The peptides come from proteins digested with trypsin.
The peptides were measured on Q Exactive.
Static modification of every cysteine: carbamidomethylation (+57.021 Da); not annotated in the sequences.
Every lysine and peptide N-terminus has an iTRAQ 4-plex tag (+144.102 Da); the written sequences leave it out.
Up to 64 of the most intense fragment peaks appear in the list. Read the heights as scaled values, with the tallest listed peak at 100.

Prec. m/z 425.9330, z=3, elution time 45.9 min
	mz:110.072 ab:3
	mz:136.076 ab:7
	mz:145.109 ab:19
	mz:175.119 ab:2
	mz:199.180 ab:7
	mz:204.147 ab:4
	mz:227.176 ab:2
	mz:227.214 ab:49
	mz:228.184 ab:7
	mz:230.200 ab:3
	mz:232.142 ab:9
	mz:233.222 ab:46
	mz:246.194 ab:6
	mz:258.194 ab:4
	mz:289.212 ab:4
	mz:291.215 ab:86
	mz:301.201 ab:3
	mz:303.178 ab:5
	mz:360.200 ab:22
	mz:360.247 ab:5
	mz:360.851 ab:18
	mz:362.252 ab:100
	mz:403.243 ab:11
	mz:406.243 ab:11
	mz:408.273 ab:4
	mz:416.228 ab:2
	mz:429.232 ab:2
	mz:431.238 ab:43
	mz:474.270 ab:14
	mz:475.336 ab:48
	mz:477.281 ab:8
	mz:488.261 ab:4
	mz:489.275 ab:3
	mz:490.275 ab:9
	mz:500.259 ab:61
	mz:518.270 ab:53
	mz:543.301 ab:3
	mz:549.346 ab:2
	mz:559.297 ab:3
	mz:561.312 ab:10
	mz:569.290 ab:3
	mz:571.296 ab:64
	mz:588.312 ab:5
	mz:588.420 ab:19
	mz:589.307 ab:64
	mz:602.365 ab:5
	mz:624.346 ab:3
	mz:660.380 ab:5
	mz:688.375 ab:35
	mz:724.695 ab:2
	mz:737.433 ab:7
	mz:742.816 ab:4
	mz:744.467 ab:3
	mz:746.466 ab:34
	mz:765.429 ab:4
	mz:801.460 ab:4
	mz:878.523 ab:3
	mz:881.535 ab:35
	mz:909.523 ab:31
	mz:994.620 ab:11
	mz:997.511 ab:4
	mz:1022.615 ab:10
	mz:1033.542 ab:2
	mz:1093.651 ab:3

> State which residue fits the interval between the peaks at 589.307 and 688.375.
The separation is 99.068, consistent with valine (V) at residue mass 99.068.

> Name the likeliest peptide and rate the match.
SAGASAVLLAK
Probability: 99%

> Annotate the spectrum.
145.11 is tag ion; 199.18 is internal LL-CO; 204.15 is a_1; 227.18 is internal LL; 232.14 is b_1; 291.22 is y_1; 303.18 is b_2; 360.20 is b_3; 362.25 is y_2; 403.24 is a_4; 431.24 is b_4; 475.34 is y_3; 490.28 is a_5; 500.26 is b_5-H2O; 518.27 is b_5; 561.31 is a_6; 571.30 is b_6-H2O; 588.42 is y_4; 589.31 is b_6; 660.38 is a_7; 688.38 is b_7; 801.46 is b_8

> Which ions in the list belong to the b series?
b1, b2, b3, b4, b5, b6, b7 and b8.

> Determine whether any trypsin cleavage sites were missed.
No, none.